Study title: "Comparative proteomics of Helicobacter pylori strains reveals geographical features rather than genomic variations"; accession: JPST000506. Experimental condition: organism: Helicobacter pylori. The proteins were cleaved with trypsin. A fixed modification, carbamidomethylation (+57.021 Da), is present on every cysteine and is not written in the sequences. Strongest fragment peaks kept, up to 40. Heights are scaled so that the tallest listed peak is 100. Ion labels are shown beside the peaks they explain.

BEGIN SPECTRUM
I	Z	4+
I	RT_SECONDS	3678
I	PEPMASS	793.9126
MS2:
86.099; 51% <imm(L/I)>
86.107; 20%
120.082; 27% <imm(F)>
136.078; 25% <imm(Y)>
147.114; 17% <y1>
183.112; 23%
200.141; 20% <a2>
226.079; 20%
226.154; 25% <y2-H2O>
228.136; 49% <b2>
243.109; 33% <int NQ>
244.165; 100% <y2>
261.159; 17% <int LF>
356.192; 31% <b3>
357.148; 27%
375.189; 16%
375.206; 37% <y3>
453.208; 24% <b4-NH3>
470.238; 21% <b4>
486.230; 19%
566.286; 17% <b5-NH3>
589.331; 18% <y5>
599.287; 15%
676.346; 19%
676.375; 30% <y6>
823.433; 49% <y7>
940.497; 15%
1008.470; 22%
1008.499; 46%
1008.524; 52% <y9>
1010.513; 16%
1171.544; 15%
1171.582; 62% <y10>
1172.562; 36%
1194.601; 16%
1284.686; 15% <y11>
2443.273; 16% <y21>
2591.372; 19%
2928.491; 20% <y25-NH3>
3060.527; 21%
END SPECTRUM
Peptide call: INQNLFLQGLRDKYNALYGQFSTLMPK 0.99
Modifications: none; Elemental formula: C145H226N38O40S; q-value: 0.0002; Precursor neutral mass: 3171.621 Da; Residues the ladder does not order: I1-N2, L5-F6, L7-A16, G19-Q20, T23-L24